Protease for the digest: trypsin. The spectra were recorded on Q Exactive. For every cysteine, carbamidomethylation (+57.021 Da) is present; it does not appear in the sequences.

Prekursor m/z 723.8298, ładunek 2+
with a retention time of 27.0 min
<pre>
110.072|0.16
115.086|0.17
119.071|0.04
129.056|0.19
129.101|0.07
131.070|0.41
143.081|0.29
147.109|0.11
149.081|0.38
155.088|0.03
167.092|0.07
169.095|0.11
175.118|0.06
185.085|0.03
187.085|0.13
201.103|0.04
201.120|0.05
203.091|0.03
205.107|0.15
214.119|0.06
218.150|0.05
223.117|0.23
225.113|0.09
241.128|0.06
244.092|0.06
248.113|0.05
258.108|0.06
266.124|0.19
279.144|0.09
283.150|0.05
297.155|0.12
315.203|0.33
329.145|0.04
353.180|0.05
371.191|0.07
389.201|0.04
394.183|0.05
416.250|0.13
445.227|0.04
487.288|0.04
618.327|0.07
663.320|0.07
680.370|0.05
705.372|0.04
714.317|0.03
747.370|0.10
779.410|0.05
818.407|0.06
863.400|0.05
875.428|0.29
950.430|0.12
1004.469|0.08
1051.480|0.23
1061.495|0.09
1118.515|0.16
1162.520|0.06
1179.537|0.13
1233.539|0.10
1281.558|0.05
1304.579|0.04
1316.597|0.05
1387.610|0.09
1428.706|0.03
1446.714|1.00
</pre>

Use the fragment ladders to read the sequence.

The neutral mass calculated from the precursor m/z 723.8298 and charge 2+ is 1445.645 Da.

Start at 19.018 (water plus a proton) and follow the y series from the C-terminus:
y2 218.150: +199.132 = a gap that could be A + K
y3 315.203: +97.053 = P
y4 416.250: +101.047 = T
y5 487.288: +71.038 = A
y6 618.327: +131.039 = M
y7 747.370: +129.043 = E
y8 818.407: +71.037 = A
y9 875.428: +57.021 = G
y10 1004.469: +129.041 = E
y11 1061.495: +57.026 = G
y12 1118.515: +57.020 = G
y13 1233.539: +115.024 = D
y14 1304.579: +71.040 = A
Last y -> MH+ (whole peptide): 142.07 = maybe A + A

b series, reading in from the N-terminus, initial value a proton (1.007):
b2 143.081: +142.074 = maybe A + A
b3 214.119: +71.038 = A
b4 329.145: +115.026 = D

From these steps alone: <142.074>ADGGEGAEMATP<199.132>.

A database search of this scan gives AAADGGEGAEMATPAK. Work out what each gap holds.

142.074: AA, 142.074 by calculation
199.132: AK, 199.132 by calculation
Its calculated mass is 1445.646 Da, and the precursor gives 1445.645.

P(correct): 99%
Peaks accounted for: y2 +AK (218.150), y3 +P (315.203), y4 +T (416.250), y5 +A (487.288), y6 +M (618.327), y7 +E (747.370), y8 +A (818.407), y9 +G (875.428), y10 +E (1004.469), y11 +G (1061.495), y12 +G (1118.515), y13 +D (1233.539), y14 +A (1304.579), b2 +AA (143.081), b3 +A (214.119), b4 +D (329.145), y1-H2O (129.101), a2 (115.086), int(ADG) (244.092), int(AAD) (258.108)